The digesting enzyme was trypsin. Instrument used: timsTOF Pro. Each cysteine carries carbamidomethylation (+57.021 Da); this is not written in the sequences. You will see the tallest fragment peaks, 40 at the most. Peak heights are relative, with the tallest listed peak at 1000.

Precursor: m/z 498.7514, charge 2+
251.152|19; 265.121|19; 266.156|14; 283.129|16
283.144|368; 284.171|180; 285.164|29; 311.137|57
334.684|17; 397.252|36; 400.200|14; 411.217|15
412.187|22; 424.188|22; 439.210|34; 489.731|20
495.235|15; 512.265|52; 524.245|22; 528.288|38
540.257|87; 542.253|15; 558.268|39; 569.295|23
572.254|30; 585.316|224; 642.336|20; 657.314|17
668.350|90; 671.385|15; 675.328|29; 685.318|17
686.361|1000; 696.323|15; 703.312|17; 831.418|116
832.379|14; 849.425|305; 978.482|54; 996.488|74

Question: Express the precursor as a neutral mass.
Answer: 995.488 Da. Working: subtract the proton mass 1.00728 from the m/z, then multiply by 2.

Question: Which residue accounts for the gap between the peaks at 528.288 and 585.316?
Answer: The spacing of 57.028 matches glycine (G), whose residue mass is 57.021.

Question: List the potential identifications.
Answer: FYTGMIHK
Reliability: 99%
Next best: nothing close

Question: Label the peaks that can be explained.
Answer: 686.361 [y6], 283.144 [a2], 849.425 [y7], 585.316 [y5], 284.171 [y2], 831.418 [y7-H2O], 668.350 [y6-H2O], 996.488 [parent], 311.137 [b2], 528.288 [y4], 397.252 [y3], 439.210 [GMIH internal], 412.187 [b3], 334.684 [y6-H2O²⁺], 832.379 [b7-H2O]

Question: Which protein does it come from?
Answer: Elongation factor G (fusA, B2UMU2), residues 39 to 46.

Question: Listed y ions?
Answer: y2, y3, y4, y5, y6 and y7.